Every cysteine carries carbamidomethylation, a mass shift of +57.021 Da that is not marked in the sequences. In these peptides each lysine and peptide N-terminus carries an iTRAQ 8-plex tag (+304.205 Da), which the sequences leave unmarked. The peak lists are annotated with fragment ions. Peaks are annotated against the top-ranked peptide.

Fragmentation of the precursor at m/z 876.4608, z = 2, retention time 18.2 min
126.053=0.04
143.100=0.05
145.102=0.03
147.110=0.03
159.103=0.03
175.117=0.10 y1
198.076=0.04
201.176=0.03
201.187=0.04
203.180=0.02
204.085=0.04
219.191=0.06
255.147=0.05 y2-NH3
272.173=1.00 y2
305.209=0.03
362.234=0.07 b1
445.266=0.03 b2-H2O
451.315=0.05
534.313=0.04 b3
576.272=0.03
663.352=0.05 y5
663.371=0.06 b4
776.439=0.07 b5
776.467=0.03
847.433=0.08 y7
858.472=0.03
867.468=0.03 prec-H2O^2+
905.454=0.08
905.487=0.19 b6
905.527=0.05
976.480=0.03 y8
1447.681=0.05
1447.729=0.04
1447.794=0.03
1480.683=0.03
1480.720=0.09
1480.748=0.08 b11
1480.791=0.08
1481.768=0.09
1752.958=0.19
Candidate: GTAELEPSIYDPR (confidence 99%)
Modified residues: only the fixed ones
Chemical formula: C70[13C]7H122N19[15N]O26
Theoretical neutral mass: 1750.9044 Da
Mass error: +1.5 ppm
Intensity explained: 59%
Residues the ladder does not order: T2-A3, P7-S8, I9-D11

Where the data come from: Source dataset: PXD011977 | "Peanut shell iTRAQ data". The sample was obtained from Arachis hypogaea. Sample details: run type: fraction series; material: shell; extract: high-pH reversed-phase peptide fraction; itraq channels: mixed treatment conditions. Digestion of the proteins employed trypsin. These spectra were measured on TripleTOF 5600.